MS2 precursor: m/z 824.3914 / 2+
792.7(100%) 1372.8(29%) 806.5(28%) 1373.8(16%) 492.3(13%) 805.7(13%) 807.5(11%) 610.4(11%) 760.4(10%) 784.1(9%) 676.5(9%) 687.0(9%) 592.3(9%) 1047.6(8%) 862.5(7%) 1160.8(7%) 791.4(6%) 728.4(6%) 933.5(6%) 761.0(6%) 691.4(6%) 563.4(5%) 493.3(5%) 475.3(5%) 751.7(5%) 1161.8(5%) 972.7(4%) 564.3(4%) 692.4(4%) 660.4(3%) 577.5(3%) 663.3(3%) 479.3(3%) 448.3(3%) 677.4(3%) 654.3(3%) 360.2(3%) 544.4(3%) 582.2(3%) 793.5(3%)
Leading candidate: KM(+15.99)PDLNAADVEAAMR
How sure: very high, 99%
Formula: C67H114N20O24S2; Theoretical neutral mass: 1646.7756 Da; Error: -4.5 ppm; Share of listed intensity explained: 32%; Bonds covered: 10 of 14; Precursor neutral mass: 1646.768 Da
Annotation:
448.3,y4
577.5,y5
676.5,y6
677.4,y6 13C
687.0,y13++
760.4,y14++
791.4,y7
862.5,y8
933.5,y9
972.7,b9
1047.6,y10
1160.8,y11
1161.8,y11 13C
1372.8,y13
1373.8,y13 13C

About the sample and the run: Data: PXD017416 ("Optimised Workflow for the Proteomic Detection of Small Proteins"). Material from Bacillus subtilis subsp. subtilis str. 168 was analysed. Conditions of this sample: strain: 168 trp+; material: cells (intracellular proteins); extract: Arg-C digest; method: LTQ Orbitrap Elite, CID. Note that fragmentation was by CID. MS2 resolution: low (0.5 m/z tolerance).